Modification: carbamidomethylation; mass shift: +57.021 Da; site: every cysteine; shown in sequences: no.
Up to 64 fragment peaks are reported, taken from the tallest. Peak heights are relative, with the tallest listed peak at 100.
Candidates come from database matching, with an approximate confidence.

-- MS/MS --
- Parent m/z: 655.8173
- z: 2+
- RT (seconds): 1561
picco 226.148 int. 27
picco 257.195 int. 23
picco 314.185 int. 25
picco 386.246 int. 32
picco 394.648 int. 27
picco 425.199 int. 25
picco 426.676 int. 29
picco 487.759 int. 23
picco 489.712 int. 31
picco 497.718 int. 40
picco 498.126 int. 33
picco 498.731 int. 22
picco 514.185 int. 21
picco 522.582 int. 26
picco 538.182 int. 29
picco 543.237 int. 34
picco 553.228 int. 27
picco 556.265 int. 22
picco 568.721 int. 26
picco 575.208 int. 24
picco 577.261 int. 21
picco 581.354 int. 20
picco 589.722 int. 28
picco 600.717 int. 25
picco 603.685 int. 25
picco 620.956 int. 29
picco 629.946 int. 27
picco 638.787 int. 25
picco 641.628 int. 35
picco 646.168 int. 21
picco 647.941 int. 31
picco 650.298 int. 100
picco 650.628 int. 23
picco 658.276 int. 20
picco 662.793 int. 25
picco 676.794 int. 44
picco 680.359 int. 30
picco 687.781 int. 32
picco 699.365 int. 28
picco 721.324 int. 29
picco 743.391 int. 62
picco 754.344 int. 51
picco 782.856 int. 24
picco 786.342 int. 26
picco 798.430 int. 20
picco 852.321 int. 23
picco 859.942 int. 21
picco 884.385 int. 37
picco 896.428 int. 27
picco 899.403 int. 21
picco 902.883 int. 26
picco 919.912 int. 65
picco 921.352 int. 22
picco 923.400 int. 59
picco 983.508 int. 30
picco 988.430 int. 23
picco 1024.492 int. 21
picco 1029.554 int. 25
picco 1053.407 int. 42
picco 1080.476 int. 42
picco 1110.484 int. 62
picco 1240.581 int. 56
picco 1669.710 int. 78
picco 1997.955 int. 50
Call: TVGGIESDETFR
Probability: 0.90
Mods: none | Molecular formula: C55H87N15O22 | Calculated mass: 1309.6150 Da | Backbone bonds with an ion: 3 of 11 | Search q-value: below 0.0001 | From protein: SMI1 / KNR4 family (SUKH-1) (SAMN05444388_111125, A0A1M5THN7) | Protein positions: 50-61 | Precursor neutral mass: 1309.620 Da | Residues the ladder does not order: T1-V2, I5-E6, S7-R12
Peak annotations: y6 754.344; y8++ 498.731; y10 1110.484

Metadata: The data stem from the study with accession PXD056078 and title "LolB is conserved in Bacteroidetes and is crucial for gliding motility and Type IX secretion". Source organism: Flavobacterium johnsoniae. enzyme=trypsin. Measurements were performed with timsTOF Pro as the instrument.